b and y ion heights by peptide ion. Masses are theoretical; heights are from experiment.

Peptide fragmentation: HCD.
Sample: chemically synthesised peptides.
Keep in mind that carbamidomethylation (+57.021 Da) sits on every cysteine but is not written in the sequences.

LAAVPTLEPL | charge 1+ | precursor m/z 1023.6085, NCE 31
669.3818/100 y(6)+
256.1656/88 b(3)+
229.1547/52 y(2)+
355.2340/33 b(4)+
185.1284/23 b(2)+
795.4611/21 b(8)+
358.1973/10 y(3)+
553.3344/9 b(6)+
132.1019/7 y(1)+
666.4185/7 b(7)+
768.4502/5 y(7)+
452.2867/4 b(5)+

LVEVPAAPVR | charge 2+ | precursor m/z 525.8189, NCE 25
610.3671/100 y(6)+
342.2024/49 b(3)+
213.1598/32 b(2)+
838.4781/25 y(8)+
305.6872/19 y(6)++
441.2708/15 b(4)+
709.4355/9 y(7)+
442.2773/4 y(4)+
355.2214/3 y(7)++
371.2401/2 y(3)+
513.3143/2 y(5)+

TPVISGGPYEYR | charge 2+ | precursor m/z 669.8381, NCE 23
298.1761/100 b(3)+
928.4159/95 y(8)+
411.2602/55 b(4)+
619.3142/46 y(11)++
1041.5000/44 y(9)+
841.3839/37 y(7)+
199.1077/31 b(2)+
498.2922/21 b(5)+
338.1823/17 y(2)+
1140.5684/15 y(10)+
784.3624/13 y(6)+
727.3409/10 y(5)+
570.7878/7 y(10)++
555.3137/5 b(6)+
612.3351/5 b(7)+
175.1190/4 y(1)+
521.2536/3 y(9)++
1001.4938/3 b(10)+
464.7116/2 y(8)++
467.2249/2 y(3)+

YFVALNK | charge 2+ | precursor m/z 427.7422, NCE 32
544.3453/100 y(5)+
261.1557/95 y(2)+
445.2769/71 y(4)+
374.2398/47 y(3)+
311.1390/45 b(2)+
691.4138/33 y(6)+
147.1128/15 y(1)+
410.2074/3 b(3)+

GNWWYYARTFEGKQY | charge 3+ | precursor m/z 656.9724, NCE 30
713.3435/100 y(11)++
806.3832/61 y(12)++
631.8118/38 y(10)++
358.1510/21 b(3)+
310.1397/18 y(2)+
899.4229/15 y(13)++
172.0717/14 b(2)+
550.2802/14 y(9)++
182.0812/10 y(1)+
495.2562/8 y(4)+
514.7616/5 y(8)++
624.2988/5 y(5)+
1099.5531/4 y(9)+
1262.6165/4 y(10)+
544.2303/3 b(4)+
872.4149/3 y(7)+
438.2347/2 y(3)+
771.3672/2 y(6)+
1028.5160/2 y(8)+
1425.6797/2 y(11)+

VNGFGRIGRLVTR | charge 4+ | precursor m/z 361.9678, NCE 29
449.2652/100 y(12)+++
411.2509/36 y(11)+++
175.1190/3 y(1)+
343.2209/3 y(9)+++
392.2438/3 y(10)+++
407.7665/2 y(7)++
488.3191/2 y(4)+
276.1666/1 y(2)+
351.2245/1 y(6)++
375.2350/1 y(3)+

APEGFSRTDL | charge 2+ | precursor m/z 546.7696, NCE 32
795.3995/100 y(7)+
511.2511/92 y(9)++
924.4421/87 y(8)+
169.0972/26 b(2)+
591.3097/20 y(5)+
738.3781/14 y(6)+
1021.4949/8 y(9)+
298.1397/7 b(3)+
504.2776/4 y(4)+
132.1019/3 y(1)+
355.1612/3 b(4)+
481.2223/3 b(9)++
373.1850/1 b(7)++

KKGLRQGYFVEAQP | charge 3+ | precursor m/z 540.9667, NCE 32
116.0706/100 y(1)+
653.8669/60 b(11)++
689.3855/41 b(12)++
589.3456/35 b(10)++
539.8115/23 b(9)++
753.4148/23 b(13)++
129.1022/13 b(2)++
257.1972/3 b(2)+
466.2773/3 b(8)++
1078.6156/2 b(9)+
931.5472/1 b(8)+
1177.6841/1 b(10)+

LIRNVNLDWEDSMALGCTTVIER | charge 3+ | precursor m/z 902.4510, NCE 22
935.4615/100 y(8)+
1048.5455/31 y(9)+
829.4037/30 b(14)++
878.4400/24 y(7)+
1119.5826/24 y(10)+
728.3650/17 b(12)++
417.2456/15 y(3)+
885.9458/13 b(15)++
718.4094/10 y(6)+
304.1616/9 y(2)+
938.5418/9 b(8)+
617.3617/8 y(5)+
516.3140/6 y(4)+
823.5148/6 b(7)+
175.1190/5 y(1)+
524.7764/5 y(9)++
684.8489/5 b(11)++
793.8852/5 b(13)++
1124.6211/5 b(9)+
884.4056/4 y(15)++
914.4565/4 b(16)++
1250.6232/4 y(11)+
1253.6637/4 b(10)+
1455.7227/4 b(12)+
439.7237/3 y(7)++
560.2950/3 y(10)++
596.3879/3 b(5)+
627.3355/3 b(10)++
994.4719/3 b(17)++
1452.6821/3 y(13)+
1586.7632/3 b(13)+
1657.8003/3 b(14)+
562.8142/2 b(9)++
625.8152/2 y(11)++
710.4308/2 b(6)+
1145.0537/2 b(20)++
1201.5958/2 b(21)++
1337.6552/2 y(12)+
1368.6907/2 b(11)+
1095.5195/1 b(19)++

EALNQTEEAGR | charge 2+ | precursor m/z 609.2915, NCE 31
662.3104/100 y(6)+
904.4119/80 y(8)+
201.0870/54 b(2)+
790.3690/52 y(7)+
561.2627/42 y(5)+
432.2201/30 y(4)+
303.1775/27 y(3)+
1017.4960/21 y(9)+
232.1404/19 y(2)+
175.1190/13 y(1)+
314.1711/10 b(3)+
452.7096/10 y(8)++
509.2516/8 y(9)++
428.2140/6 b(4)+
556.2725/5 b(5)+
395.6881/3 y(7)++
657.3203/2 b(6)+
1088.5331/2 y(10)+

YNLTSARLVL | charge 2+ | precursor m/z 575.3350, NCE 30
278.1135/100 b(2)+
759.4723/81 y(7)+
872.5564/58 y(8)+
658.4246/54 y(6)+
391.1976/13 b(3)+
986.5993/12 y(9)+
571.3926/11 y(5)+
919.4996/8 b(8)+
132.1019/6 y(1)+
403.7114/5 b(7)++
460.2534/5 b(8)++
492.2453/4 b(4)+
500.3555/4 y(4)+
806.4155/4 b(7)+
231.1703/3 y(2)+
509.7876/1 b(9)++